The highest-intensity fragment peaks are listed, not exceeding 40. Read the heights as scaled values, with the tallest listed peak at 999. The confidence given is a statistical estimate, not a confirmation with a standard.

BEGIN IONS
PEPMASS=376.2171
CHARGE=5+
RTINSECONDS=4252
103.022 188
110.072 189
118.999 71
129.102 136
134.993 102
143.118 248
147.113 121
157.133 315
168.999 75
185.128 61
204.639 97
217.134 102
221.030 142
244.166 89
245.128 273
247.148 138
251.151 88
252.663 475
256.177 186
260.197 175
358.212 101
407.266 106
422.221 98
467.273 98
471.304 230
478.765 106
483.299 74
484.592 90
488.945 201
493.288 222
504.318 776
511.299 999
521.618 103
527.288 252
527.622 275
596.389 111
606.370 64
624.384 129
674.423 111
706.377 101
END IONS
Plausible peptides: {"ALLDMRTLLQNHPRAK": "probable, 90%"}
Mods: none; Elemental formula: C81H141N27O22S; Matched intensity: 24%; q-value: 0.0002; Protein: Carnitine O-acetyltransferase (Crat, P47934); Position in protein: 610-625; Species: Mus musculus
Labelled peaks:
- 110.072: H immonium
- 129.102: y1-H2O+
- 147.113: y1+
- 157.133: a2+
- 185.128: b2+
- 471.304: y4+
- 488.945: y12+++
- 527.288: y13+++
- 527.622: y13+++ isotope
Probable co-eluting peptide: RVPTGLPFIK, charge 3, m/z 376.57; its peaks: b2+ 256.177, y2+ 260.197, y3+ 407.266, y4+ 504.318, b5+ 511.299, b6+ 624.384, y6+ 674.423

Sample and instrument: This one is from Mus musculus. Sample details: strain: C57BL/10J; extract: SDS lysate, MED FASP LysC and trypsin digest. Cleavage enzyme: trypsin. Fragment spectra were generated by HCD and measured on Q Exactive HF.